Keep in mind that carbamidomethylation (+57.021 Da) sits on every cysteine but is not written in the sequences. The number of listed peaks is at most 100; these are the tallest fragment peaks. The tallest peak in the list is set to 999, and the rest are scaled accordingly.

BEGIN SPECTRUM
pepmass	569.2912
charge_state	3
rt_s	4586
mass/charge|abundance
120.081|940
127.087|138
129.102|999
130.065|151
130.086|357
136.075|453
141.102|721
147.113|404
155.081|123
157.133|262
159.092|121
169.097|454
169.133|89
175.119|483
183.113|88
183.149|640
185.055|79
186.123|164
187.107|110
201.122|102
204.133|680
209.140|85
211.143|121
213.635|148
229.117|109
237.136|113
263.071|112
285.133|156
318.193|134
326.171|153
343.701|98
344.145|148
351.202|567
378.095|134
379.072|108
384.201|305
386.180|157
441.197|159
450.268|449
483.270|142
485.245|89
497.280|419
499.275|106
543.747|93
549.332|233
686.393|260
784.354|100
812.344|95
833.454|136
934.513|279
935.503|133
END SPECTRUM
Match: APLDDM(ox)LTFHVVFGK, probability 0.99
Monoisotopic mass: 1704.8545 Da
Precursor error: -1.6 ppm
Intensity explained: 74%
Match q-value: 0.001
From protein: L-erythro-3-methylmalyl-CoA dehydratase (SAMN04488557_3282, A0A1I7NSM9)
Precursor neutral mass: 1704.852 Da
Order not shown by the fragments: A1-P2, L3-L7
What each peak is:
147.113,y1
204.133,y2
351.202,y3
450.268,y4
549.332,y5
686.393,y6
343.701,y6^2+
833.454,y7
934.513,y8
169.097,b2
129.102,y1-H2O
130.086,y1-NH3
186.123,y2-H2O
187.107,y2-NH3
141.102,a2
183.149,internal-PL-CO
201.122,internal-LD-CO
209.140,internal-HV-CO
211.143,internal-PL
229.117,internal-LD
237.136,internal-HV
263.071,internal-DM(ox)
285.133,internal-FH
326.171,internal-PLD
344.145,internal-LDD
378.095,internal-DDM(ox)
384.201,internal-FHV
386.180,internal-TFH
441.197,internal-PLDD
483.270,internal-FHVV
485.245,internal-TFHV
120.081,imm. F

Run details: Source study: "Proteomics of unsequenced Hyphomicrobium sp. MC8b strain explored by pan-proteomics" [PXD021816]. Sample from Hyphomicrobium sp. MC8b. The sample: strain: MC8b; material: cells; medium: mineral minimal medium; time: exponential phase; genome: PRJEB40967. Proteolytic enzyme: trypsin. The mass spectrometer used for acquisition was Q Exactive HF.